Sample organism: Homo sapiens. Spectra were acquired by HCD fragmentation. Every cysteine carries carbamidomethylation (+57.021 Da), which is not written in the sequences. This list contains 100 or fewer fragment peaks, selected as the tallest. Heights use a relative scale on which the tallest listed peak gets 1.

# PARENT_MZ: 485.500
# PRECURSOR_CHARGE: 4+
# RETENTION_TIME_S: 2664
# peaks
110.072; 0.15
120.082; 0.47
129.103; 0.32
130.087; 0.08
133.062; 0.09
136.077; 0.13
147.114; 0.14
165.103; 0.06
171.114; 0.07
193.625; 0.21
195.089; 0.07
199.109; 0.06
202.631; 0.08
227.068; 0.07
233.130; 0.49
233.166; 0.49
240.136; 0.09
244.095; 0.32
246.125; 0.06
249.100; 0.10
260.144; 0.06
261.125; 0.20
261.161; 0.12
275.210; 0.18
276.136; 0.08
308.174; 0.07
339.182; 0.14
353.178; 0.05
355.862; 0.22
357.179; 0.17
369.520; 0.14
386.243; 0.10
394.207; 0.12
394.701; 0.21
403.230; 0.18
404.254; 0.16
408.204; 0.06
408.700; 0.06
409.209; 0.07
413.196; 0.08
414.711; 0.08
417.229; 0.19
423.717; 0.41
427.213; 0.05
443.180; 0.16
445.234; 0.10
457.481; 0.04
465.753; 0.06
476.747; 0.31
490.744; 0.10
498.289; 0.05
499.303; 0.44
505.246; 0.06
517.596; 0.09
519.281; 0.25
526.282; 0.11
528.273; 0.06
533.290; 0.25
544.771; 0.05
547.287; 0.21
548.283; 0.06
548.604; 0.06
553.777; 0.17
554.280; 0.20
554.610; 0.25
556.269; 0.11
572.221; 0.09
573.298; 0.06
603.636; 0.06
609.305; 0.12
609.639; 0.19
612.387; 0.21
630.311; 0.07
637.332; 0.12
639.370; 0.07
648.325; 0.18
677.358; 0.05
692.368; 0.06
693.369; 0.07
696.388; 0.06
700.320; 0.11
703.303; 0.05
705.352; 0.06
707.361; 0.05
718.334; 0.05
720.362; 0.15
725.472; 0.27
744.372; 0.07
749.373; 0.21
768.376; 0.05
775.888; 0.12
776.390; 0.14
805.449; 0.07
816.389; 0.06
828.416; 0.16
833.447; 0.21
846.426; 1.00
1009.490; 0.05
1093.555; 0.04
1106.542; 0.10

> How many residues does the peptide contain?
Its length is 16 residues.

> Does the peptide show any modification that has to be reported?
No, none.

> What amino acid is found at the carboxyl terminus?
That is lysine (K).

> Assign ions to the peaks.
mz,ion
147.11,y1 +K
275.21,y2 +K
404.25,y3 +E
202.63,y3++
519.28,y4 +D
260.14,y4++
648.33,y5 +E
749.37,y6 +T
846.43,y7 +P
423.72,y7++
1009.49,y8 +Y
505.25,y8++
1106.54,y9 +P
553.78,y9++
369.52,y9+++
707.36,y12++ +IGH
775.89,y13++ +H
517.60,y13+++
609.31,y15+++ +FQ
261.16,b2 +LF
526.28,b4 +QH
639.37,b5 +I
696.39,b6 +G
833.45,b7 +H
417.23,b7++
465.75,b8++ +P
547.29,b9++ +Y
768.38,b13++
129.10,y1-H2O
130.09,y1-NH3
386.24,y3-H2O
193.63,y3-H2O++
630.31,y5-H2O
828.42,y7-H2O
414.71,y7-H2O++
544.77,y9-H2O++
637.33,b11-H2O++
233.17,a2
498.29,a4
805.45,a7
171.11,int IG
195.09,int GH
199.11,int PT
233.13,int PY-CO
261.13,int PY
276.14,int FQ
308.17,int HIG
413.20,int FQH
443.18,int PTED
445.23,int HIGH
572.22,int PTEDE
700.32,int PTEDEK
703.30,int PYPTED
110.07,H immonium
120.08,F immonium
136.08,Y immonium
554.28,y9++ M+1
609.64,y15+++ M+1
776.39,y13++ M+1

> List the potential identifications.
LFQHIGHPYPTEDEKK
Match probability: 0.99